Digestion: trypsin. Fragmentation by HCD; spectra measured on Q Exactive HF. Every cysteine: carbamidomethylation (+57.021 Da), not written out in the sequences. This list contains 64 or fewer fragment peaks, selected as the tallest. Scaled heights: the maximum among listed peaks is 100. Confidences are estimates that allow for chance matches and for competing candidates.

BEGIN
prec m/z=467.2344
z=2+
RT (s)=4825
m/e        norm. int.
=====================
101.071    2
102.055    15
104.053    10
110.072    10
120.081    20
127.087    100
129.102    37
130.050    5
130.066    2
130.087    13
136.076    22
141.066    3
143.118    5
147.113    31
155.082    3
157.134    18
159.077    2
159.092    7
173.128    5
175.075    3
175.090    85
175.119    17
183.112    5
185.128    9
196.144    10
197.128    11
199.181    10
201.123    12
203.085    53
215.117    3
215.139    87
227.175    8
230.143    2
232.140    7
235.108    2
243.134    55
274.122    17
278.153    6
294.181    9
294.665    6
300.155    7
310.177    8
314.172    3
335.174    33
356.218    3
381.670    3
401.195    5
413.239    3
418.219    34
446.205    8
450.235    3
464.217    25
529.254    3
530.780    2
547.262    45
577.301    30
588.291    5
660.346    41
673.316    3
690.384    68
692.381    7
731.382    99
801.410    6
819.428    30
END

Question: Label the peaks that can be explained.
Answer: 175.119 y1, 232.140 y2, 418.219 y3, 547.262 y4, 660.346 y5, 731.382 y6, 203.085 b2, 274.122 b3, 401.195 y3-17, 529.254 y4-18, 175.090 a2, 314.172 internal-ALE, 102.055 imm E, 104.053 imm M, 159.092 imm W

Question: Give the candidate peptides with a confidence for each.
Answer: AMALEWGR 99%

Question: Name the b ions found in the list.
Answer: b2 and b3.

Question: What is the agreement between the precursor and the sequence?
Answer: Calculation gives m/z 467.2342, hence an error of +0.5 ppm.